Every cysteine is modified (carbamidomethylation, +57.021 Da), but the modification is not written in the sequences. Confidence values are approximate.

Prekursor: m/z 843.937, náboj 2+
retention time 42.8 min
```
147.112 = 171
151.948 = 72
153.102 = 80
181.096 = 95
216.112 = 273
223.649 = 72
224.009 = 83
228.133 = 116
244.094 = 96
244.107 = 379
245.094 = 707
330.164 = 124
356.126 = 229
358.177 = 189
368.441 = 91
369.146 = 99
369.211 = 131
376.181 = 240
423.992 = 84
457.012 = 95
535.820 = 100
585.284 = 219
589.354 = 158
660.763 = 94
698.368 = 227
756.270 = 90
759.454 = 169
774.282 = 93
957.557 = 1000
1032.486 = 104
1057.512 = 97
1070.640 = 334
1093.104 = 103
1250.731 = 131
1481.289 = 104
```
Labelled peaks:
- 957.557: y9+
- 245.094: PM(+15.99) internal
- 244.107: b2+
- 1070.640: y10+
- 216.112: a2+
- 585.284: PTGISE internal
- 358.177: PM(+15.99)L internal
- 147.112: y1+
- 759.454: y7+
- 589.354: y5+
- 369.211: LPTG internal
- 1250.731: y12-CH4SO+
- 330.164: ISE internal
- 535.820: y10++
Proposed sequence: GWEPM(+15.99)LPTGISEIIK
Confidence: very likely
Modified residues: oxidation on M5
Theoretical neutral mass: 1685.8698 Da
Matched intensity: 63%
Backbone bonds with an ion: 6 of 14
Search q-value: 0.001
Measured neutral mass: 1685.859 Da
Residues the ladder does not order: G1-W2, E3-M5, P7-T8, G9-I10, S11-I14

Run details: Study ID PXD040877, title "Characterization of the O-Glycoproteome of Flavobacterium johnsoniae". Species of origin: Flavobacterium johnsoniae UW101. Experimental condition: strain: UW101; material: soluble fraction; extract: SDS-PAGE gel bands, trypsin digest. The proteins were cleaved with trypsin. Recorded on Orbitrap Fusion Lumos.